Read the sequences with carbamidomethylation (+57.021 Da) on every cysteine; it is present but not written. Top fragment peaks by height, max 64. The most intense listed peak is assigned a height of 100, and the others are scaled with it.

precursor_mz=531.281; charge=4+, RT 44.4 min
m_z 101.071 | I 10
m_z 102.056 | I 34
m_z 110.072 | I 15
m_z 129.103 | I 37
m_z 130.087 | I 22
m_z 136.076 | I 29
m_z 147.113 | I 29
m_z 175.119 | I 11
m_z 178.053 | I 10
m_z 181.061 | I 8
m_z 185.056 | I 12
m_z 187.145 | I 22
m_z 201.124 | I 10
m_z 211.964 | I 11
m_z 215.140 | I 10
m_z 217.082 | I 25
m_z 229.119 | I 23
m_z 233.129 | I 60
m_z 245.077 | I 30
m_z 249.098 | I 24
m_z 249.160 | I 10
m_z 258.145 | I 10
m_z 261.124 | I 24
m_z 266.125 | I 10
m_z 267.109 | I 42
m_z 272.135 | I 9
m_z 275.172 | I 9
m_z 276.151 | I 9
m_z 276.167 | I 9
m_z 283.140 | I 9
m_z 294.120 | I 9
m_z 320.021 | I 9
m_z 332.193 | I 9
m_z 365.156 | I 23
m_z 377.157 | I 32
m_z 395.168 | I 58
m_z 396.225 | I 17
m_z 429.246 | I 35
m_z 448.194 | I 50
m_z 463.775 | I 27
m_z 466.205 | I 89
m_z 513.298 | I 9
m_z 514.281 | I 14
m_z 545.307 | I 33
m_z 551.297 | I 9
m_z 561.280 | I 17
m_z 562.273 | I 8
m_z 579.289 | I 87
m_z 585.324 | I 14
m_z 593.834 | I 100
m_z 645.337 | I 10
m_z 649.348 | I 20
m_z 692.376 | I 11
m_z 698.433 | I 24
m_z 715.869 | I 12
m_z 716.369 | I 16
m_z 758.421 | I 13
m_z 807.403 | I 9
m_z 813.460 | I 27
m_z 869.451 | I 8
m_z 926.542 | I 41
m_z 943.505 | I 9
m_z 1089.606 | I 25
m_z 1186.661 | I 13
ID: EHQALLDEPYLDRLPGQK (confident, 99%)
Elemental formula: C94H148N26O30
Calculated mass: 2121.0855 Da
Share of listed intensity explained: 86%
Bonds covered: 15 of 17
Species: Homo sapiens
Precursor neutral mass: 2121.095 Da
Order not fixed by the main ion series: E1-H2, R13-L14
Explained peaks:
immonium Q 101.071
a1 102.056
immonium H 110.072
y1-H2O 129.103
y1-NH3 130.087
immonium Y 136.076
y1 147.113
int(LD-CO) 201.124
int(DE-CO) 217.082
int(LD) 229.119
int(PY-CO) 233.129
int(DE) 245.077
b2-H2O 249.098
y2-NH3 258.145
int(PY) 261.124
int(HQ) 266.125
b2 267.109
int(DR) 272.135
y2 275.172
int(PGQ) 283.140
y3 332.193
b3-H2O 377.157
b3 395.168
y10^3 396.225
y4 429.246
b4-H2O 448.194
y8^2 463.775
b4 466.205
y9^2 545.307
a5 551.297
b5-H2O 561.280
b5 579.289
y10-NH3^2 585.324
y10^2 593.834
int(PYLDR) 645.337
y11-H2O^2 649.348
b6 692.376
y6 698.433
y12^2 715.869
y12^2 isotope 716.369
int(PYLDRL) 758.421
b7 807.403
y7 813.460
y8 926.542
y9 1089.606
y10 1186.661

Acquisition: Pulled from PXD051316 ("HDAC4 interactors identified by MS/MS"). The sample was sourced from Homo sapiens. Sample conditions: strain: SK-LMS-1; material: cell lysate; genotype: HDAC4-GFP expression; treatment: HDAC4-GFP pull-down (GFP-Trap beads); extract: immunoprecipitate, in-gel trypsin digest; method: nano LC-MS/MS, Top20 data-dependent acquisition. Digested with trypsin. Method used for fragmentation: HCD.